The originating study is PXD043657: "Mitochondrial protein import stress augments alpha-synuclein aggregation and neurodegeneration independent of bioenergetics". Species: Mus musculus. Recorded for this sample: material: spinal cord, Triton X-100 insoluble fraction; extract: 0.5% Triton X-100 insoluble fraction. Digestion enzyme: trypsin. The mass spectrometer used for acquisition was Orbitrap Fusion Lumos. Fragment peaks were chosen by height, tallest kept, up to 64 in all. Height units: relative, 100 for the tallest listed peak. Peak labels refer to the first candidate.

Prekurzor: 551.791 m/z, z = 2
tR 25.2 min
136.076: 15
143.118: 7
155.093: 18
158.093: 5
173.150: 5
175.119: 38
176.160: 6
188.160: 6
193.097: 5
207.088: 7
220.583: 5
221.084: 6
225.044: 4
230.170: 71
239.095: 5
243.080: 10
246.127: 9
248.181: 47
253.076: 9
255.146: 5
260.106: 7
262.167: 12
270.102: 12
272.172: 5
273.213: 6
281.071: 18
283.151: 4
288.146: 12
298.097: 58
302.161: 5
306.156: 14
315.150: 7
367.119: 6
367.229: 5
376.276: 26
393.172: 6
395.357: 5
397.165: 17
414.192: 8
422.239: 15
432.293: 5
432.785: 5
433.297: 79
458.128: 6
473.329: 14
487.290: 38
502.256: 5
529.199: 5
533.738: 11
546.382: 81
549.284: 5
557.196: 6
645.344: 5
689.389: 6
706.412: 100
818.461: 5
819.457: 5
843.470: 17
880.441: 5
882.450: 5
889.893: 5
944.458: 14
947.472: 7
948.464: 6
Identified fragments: y1+ 376.276, y2+ 433.297, y3+ 546.382, y4+ 706.412, y5+ 843.470, y5++ 422.239, y6++ 502.256, b2+ 260.106, b3+ 397.165, b4+ 557.196, y4-NH3+ 689.389, a4+ 529.199, int C[Carbamidomethyl]HC[Carbamidomethyl] 458.128, tag ion 230.170
Leading candidate: VC[Carbamidomethyl]HC[Carbamidomethyl]LGK[TMT6plex] (confidence 0.99)
Mods: carbamidomethylation on C2, carbamidomethylation on C4 and a TMT 6/10/11-plex tag on K7
Molecular formula: C43[13C]4H80N13[15N]O12S2
Matched intensity: 45%
Cleavages seen: 6 of 6
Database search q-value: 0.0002
Protein match: Myelin proteolipid protein (Plp1, P60202)
Position in protein: 138-144
Residues whose order the peaks leave open: none